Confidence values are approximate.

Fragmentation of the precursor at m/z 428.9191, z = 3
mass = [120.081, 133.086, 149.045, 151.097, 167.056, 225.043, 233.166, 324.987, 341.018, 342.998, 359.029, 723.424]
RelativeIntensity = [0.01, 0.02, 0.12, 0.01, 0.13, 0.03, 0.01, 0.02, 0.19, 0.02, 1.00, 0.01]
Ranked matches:
- STLFLGHALLGR: 0.60
- something unlisted: 0.40
Neutral mass: 1283.735 Da
Peak assignments: y7+ = 723.424, immonium F = 120.081

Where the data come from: Digestion of the proteins employed trypsin. Run on Orbitrap Fusion. Multiply charged fragments may be listed at their singly charged m/z, since the data were charge-deconvoluted.